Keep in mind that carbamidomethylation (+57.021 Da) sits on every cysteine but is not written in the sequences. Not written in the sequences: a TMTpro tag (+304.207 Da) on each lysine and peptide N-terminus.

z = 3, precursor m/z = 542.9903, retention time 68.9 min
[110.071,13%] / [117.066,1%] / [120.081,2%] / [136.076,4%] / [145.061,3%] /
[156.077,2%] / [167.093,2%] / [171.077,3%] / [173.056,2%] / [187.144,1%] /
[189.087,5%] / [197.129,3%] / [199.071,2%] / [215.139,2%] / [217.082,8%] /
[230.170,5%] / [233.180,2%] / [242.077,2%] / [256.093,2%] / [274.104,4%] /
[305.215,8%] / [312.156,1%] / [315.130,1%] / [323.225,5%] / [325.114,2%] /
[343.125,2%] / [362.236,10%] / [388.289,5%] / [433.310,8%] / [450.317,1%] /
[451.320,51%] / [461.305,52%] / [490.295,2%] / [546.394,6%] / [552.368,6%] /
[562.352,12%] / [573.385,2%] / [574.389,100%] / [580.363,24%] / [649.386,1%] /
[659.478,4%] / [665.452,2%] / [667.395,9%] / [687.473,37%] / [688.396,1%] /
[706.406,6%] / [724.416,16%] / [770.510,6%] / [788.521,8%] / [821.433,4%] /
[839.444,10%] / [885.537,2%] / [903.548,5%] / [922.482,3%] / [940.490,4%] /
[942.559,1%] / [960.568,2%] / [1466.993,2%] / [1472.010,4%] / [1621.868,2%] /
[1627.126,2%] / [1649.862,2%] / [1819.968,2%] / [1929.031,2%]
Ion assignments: 117.066 int GS-CO, 145.061 int GS, 173.056 int DG, 187.144 int LT-CO, 189.087 int TD-CO, 197.129 int LT-H2O, 199.071 int TD-H2O, 215.139 int LT, 217.082 int TD, 256.093 int TDG-H2O, 274.104 int TDG, 305.215 tag ion, 362.236 b1, 433.310 a2, 451.320 y1, 461.305 b2, 546.394 a3, 562.352 y2-H2O, 574.389 b3, 580.363 y2, 649.386 y3-H2O, 659.478 a4, 667.395 y3, 687.473 b4, 706.406 y4-H2O, 724.416 y4, 770.510 b5-H2O, 788.521 b5, 821.433 y5-H2O, 839.444 y5, 885.537 b6-H2O, 903.548 b6, 922.482 y6-H2O, 940.490 y6, 942.559 b7-H2O, 960.568 b7
Top hit: GVLLTDGSEK
ID confidence: 99%
Formula: C59[13C]14H125N13[15N]4O23
Calculated mass: 1625.9485 Da
Error: +0.3 ppm
Matched intensity: 84%
Backbone bonds with an ion: 9 of 9
Source protein: SWI/SNF-related matrix-associated actin-dependent regulator of chromatin subfamily A member 4 (Smarca4, Q8K1P7)
Protein positions: 1015-1024
Organism: Rattus norvegicus
Precursor neutral mass: 1625.949 Da
Residues whose order the peaks leave open: none

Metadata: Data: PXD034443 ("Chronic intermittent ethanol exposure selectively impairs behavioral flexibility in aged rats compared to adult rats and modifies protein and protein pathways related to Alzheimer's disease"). Taxon: Rattus norvegicus. Digestion enzyme: trypsin. Acquisition instrument: Q Exactive HF.